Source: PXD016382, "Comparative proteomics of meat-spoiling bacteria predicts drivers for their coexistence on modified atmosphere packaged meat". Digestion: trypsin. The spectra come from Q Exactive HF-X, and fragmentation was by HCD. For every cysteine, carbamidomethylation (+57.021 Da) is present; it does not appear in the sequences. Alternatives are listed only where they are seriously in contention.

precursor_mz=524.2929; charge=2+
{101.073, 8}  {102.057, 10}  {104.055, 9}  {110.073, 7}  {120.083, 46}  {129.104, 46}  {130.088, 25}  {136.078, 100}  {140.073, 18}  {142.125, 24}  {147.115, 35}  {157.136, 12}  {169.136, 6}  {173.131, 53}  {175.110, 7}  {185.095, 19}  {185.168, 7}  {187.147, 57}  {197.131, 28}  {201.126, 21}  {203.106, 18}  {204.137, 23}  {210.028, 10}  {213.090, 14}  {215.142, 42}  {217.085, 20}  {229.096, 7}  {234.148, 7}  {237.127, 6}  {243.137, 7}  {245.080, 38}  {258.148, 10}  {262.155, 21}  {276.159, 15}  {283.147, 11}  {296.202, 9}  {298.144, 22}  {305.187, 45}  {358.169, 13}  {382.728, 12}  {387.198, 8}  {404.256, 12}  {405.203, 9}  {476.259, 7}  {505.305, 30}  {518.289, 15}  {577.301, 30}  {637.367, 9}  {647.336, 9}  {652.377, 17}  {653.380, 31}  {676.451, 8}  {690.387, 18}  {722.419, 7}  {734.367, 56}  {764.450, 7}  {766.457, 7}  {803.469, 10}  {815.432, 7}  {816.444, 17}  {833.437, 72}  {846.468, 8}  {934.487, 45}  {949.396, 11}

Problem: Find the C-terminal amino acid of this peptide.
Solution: Lysine, K.

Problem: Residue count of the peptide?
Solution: It has 9 residues.

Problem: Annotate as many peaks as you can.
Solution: 102.057 immonium E, 129.104 y1-18, 130.088 y1-17, 147.115 y1, 187.147 a2, 197.131 b2-18, 215.142 b2, 258.148 y2-18, 276.159 y2, 296.202 b3-18, 405.203 y3, 518.289 y4, 647.336 y5, 734.367 y6, 815.432 y7-18, 833.437 y7, 934.487 y8

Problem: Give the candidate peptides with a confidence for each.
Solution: ITVSELEEK (90%)
Likely interfering peptide: ETYFTVTGK (2+), giving 204.137 y2, 305.187 y3, 404.256 y4, 505.305 y5, 652.377 y6